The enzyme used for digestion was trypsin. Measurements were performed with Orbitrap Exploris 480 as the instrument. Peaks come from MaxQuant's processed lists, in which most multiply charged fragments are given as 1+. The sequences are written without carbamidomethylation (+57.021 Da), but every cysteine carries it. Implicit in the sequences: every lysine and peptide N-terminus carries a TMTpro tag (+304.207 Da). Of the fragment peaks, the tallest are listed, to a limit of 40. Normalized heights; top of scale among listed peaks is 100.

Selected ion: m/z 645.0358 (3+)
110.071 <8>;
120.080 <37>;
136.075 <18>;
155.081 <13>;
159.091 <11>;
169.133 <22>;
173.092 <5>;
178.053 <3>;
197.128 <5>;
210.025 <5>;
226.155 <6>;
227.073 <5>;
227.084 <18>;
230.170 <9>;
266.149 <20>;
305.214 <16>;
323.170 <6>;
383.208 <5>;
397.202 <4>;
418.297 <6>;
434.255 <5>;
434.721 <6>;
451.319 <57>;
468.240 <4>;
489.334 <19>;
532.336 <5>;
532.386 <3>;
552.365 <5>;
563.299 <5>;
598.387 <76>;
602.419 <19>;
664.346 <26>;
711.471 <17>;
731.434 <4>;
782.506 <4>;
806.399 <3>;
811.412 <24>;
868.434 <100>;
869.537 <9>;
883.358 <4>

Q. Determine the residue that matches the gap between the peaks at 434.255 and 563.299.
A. It works out to 129.044, which fits glutamate (E) (residue mass 129.043).

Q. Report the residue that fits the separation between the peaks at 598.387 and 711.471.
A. Between the peaks lies a gap of 113.084, matching leucine or isoleucine (L/I), for which the residue mass is 113.084.

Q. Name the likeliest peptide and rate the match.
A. EETFGPVSAIFK
Conf.: near certain, 99%

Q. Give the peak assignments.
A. 120.08 -> immonium F, 155.08 -> int(GP), 169.13 -> int(PV-CO), 197.13 -> int(PV), 305.21 -> tag ion, 434.26 -> b1, 451.32 -> y1, 563.30 -> b2, 598.39 -> y2, 664.35 -> b3, 711.47 -> y3, 782.51 -> y4, 811.41 -> b4, 868.43 -> b5, 869.54 -> y5